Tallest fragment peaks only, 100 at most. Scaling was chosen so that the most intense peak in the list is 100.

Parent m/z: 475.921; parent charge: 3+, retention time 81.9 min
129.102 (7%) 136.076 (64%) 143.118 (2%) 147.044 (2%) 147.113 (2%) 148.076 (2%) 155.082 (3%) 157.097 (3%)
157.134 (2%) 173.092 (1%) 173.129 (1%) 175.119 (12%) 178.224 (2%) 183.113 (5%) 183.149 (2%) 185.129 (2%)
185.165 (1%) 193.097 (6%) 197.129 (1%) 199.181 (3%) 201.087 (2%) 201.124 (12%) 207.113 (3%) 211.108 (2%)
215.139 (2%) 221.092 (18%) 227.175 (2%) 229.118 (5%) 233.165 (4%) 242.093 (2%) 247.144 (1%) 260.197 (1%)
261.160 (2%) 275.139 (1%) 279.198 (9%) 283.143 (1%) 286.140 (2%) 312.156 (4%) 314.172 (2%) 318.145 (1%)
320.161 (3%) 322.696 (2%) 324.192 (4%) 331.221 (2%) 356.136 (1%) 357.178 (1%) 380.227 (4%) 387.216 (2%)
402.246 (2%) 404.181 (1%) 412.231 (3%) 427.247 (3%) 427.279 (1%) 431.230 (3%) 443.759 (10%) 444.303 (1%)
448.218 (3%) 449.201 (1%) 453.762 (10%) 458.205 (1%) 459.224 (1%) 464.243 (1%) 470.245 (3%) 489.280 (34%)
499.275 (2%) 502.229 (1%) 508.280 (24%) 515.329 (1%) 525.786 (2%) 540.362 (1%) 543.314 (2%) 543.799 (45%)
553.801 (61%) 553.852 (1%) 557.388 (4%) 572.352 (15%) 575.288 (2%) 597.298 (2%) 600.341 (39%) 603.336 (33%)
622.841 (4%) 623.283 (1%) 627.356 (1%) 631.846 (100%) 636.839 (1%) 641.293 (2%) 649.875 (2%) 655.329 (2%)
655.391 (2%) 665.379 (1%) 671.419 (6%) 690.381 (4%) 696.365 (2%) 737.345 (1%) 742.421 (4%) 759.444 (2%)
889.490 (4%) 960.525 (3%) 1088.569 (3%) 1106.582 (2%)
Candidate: YGVEAFSDILRR
Confidence in the match: 99%
Formula: C64H100N18O19; Backbone bonds with an ion: 10 of 11; Measured neutral mass: 1424.741 Da; Stretches of unproven order: S7-D8
Ion assignments:
mz,ion
129.102,GV-CO internal
136.076,Y immonium
157.097,GV internal
173.092,EA-CO internal
175.119,y1
193.097,a2
199.181,IL-CO internal
201.087,EA internal
201.124,VE-CO internal
211.108,VE-H2O internal
221.092,b2
227.175,IL internal
229.118,VE internal
279.198,y4²⁺
286.140,GVE internal
320.161,b3
331.221,y2
357.178,GVEA internal
380.227,y6²⁺
427.279,y3-NH3
444.303,y3
449.201,b4
453.762,y7²⁺
470.245,parent-NH3³⁺
489.280,y8²⁺
502.229,b5-H2O
540.362,y4-NH3
553.801,y9²⁺
557.388,y4
603.336,y10²⁺
622.841,y11-H2O²⁺
631.846,y11²⁺
655.391,y5-NH3
742.421,y6-NH3
759.444,y6
889.490,y7-NH3
960.525,y8-NH3

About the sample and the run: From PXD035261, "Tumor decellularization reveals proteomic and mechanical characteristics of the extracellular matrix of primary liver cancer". The biological source of the sample is Homo sapiens. The digestion used trypsin. Precursors were fragmented using HCD; instrument: Orbitrap Fusion Lumos.